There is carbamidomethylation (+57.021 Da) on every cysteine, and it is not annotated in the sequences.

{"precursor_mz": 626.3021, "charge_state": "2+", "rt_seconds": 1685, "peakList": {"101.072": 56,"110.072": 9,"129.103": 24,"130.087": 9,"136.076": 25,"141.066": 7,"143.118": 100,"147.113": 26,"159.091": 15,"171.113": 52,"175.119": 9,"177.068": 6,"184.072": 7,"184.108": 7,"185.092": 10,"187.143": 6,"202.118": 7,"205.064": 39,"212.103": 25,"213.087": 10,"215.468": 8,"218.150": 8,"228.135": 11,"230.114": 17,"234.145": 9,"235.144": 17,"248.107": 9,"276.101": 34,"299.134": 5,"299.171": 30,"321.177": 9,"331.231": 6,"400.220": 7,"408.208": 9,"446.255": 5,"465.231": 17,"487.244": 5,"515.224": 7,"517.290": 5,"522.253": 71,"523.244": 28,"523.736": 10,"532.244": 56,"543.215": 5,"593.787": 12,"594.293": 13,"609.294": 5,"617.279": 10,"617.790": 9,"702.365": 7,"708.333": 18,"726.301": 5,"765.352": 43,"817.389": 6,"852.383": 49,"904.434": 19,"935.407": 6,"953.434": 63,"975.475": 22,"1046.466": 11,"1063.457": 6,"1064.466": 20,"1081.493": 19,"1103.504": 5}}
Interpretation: AVQTSGWGGSSSK, 0.99
PTMs: none | Error: +0.4 ppm | Explained intensity: 65% | Cleavages seen: 11 of 12 | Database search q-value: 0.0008 | Observed mass: 1250.590 Da | Residues whose order the peaks leave open: A1-V2
Peak assignments: y1 147.11, y2 234.15, y3 321.18, y4 408.21, y5 465.23, y6 522.25, y7 708.33, y8 765.35, y9 852.38, y10 953.43, y11 1081.49, b2 171.11, b3 299.17, b4 400.22, y1-H2O 129.10, y1-NH3 130.09, y11-NH3 1064.47, y11-H2O^2 532.24, a2 143.12, precursor-NH3^2 617.79, internal-QT-CO 202.12, internal-QT-H2O 212.10, internal-VQ 228.14, internal-QT 230.11, imm(Q) 101.07, imm(W) 159.09

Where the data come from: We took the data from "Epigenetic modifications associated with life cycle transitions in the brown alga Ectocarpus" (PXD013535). The sample under study is from Ectocarpus siliculosus. Sample conditions: strain: Ec32; material: histones from isolated nuclei; extract: acid-extracted histones, SDS-PAGE gel band, protease digest. The digest was prepared with trypsin. Fragment spectra were generated by HCD and measured on Q Exactive HF-X.